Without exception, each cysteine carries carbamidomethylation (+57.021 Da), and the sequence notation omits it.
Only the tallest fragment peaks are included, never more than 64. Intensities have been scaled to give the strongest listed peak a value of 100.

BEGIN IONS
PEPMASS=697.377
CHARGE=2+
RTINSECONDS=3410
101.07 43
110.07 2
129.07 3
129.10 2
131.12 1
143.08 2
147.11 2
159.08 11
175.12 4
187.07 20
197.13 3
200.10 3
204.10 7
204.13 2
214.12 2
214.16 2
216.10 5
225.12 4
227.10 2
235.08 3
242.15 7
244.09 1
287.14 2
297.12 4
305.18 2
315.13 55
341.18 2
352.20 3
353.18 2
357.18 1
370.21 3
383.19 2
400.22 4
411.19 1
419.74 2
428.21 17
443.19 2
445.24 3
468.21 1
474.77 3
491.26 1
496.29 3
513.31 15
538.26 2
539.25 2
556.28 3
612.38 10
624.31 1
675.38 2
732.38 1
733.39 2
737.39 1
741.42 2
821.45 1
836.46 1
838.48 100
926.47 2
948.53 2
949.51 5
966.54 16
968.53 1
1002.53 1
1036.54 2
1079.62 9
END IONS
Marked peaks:
ion	m/z
y1	175.12
y5	513.31
y6	612.38
y7	741.42
y8	838.48
y8(2+)	419.74
y9	966.54
y10	1079.62
b2	187.07
b3	315.13
b4	428.21
y5-NH3	496.29
y8-NH3	821.45
y9-H2O	948.53
y9-NH3	949.51
y9-H2O(2+)	474.77
b3-H2O	297.12
b4-NH3	411.19
b5-H2O	538.26
b5-NH3	539.25
a2	159.08
a3	287.14
a4	400.22
int GA	129.07
int VP	197.13
int AQ	200.10
int QL-CO	214.16
int PE	227.10
int QL	242.15
int QLQ	370.21
immonium Q	101.07
Candidate: DAQLQPEVPLGAR (prob. 0.99)
Modifications: none | Bonds covered: 8 of 12 | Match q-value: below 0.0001

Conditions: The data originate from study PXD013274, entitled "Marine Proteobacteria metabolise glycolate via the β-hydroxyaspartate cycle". The sample originates from Paracoccus denitrificans PD1222. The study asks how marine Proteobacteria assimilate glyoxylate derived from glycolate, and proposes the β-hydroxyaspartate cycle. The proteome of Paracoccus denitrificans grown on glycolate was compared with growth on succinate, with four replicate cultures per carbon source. Sample conditions: strain: PD1222; material: cells; time: mid-exponential phase; extract: SDS lysate, tryptic peptides (SP3). The sample was digested using trypsin. Source instrument: Q Exactive.